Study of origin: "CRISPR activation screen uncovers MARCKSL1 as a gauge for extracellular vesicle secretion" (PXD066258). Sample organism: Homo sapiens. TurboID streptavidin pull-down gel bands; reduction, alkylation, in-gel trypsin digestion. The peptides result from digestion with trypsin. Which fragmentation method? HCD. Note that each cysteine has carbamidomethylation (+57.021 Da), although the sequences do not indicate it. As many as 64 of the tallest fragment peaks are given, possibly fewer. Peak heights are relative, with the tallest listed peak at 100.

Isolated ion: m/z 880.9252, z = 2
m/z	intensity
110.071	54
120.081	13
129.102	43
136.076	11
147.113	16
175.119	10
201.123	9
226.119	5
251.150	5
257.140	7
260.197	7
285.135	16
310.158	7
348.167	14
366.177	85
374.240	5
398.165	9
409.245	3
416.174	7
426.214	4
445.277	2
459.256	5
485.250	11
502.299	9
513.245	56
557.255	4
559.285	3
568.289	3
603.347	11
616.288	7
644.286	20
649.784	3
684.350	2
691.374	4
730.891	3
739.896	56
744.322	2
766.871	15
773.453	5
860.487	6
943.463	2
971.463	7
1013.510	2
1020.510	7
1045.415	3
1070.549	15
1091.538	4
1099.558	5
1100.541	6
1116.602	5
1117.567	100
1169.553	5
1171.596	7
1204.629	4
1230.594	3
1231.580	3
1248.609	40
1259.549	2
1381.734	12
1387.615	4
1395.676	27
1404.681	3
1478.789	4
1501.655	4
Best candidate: DIHFMPCSGLTGANIK
Certainty: 0.50
Not ruled out: DIHFMPCSGLTGANLK 0.50
The I/L forms fit the peaks equally well.
Assignments for the leading candidate:
1117.567	y11
366.177	b3
513.245	b4
110.071	immonium H
129.102	y1-H2O
1248.609	y12
1395.676	y13
644.286	b5
147.113	y1
285.135	internal-HF
766.871	y14++
348.167	b3-H2O
120.081	immonium F
485.250	a4
603.347	y6
502.299	y5
201.123	a2
1020.510	y10
616.288	y12-NH3++
416.174	internal-HFM
260.197	y2
257.140	internal-HF-CO
1100.541	y11-NH3
860.487	y9
773.453	y8
374.240	y3
1099.558	y11-H2O
251.150	internal-IH
1387.615	b13
1501.655	b14
559.285	y11++
1231.580	y12-NH3
1045.415	b9
1230.594	y12-H2O
649.784	b12-H2O++
445.277	y4
1259.549	b11